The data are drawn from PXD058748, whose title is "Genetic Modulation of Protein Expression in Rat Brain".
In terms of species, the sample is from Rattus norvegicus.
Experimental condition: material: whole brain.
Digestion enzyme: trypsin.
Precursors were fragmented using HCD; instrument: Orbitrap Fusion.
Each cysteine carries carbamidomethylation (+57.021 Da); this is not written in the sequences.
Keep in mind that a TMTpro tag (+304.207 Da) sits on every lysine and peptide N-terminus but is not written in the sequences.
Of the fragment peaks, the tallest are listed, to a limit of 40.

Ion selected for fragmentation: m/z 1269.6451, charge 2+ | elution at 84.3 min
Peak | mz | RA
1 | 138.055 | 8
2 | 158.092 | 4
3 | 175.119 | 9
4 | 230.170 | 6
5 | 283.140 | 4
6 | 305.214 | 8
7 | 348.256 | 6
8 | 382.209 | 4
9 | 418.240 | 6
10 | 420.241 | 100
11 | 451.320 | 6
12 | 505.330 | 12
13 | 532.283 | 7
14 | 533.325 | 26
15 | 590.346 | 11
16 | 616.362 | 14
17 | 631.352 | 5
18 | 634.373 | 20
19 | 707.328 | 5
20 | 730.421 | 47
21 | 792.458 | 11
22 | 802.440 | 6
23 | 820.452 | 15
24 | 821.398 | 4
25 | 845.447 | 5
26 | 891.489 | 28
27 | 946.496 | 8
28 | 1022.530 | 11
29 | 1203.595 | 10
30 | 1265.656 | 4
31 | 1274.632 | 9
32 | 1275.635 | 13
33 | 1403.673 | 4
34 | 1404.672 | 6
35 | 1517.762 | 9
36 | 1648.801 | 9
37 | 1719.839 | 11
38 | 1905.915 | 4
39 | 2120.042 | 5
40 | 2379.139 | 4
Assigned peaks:
158.092 → y1-NH3
175.119 → y1
305.214 → intact tag
418.240 → y4
420.241 → b1
505.330 → a2
532.283 → y5
533.325 → b2
616.362 → b3-H2O
631.352 → y6
634.373 → b3
730.421 → y7
792.458 → a4
802.440 → b4-H2O
820.452 → b4
845.447 → y8
891.489 → b5
946.496 → y9
1022.530 → b6
1203.595 → y12
1274.632 → y13
1275.635 → y13 M+1
1403.673 → y14
1404.672 → y14 M+1
Best match: DITWAMLEAGAETDVVNSVGR
Match probability: 99%
Modified residues: only the fixed ones | Chemical formula: C103[13C]7H177N27[15N]2O37S | Calculated mass: 2537.2756 Da | Precursor error: +0.0 ppm | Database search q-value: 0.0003 | Protein match: Ankyrin repeat and MYND domain containing 2 (Ankmy2, A0ABK0LW01) | Residues: 158-178 | Protein's organism: Rattus norvegicus | Precursor neutral mass: 2537.276 Da | Residues the ladder does not order: G10-E12, S18-G20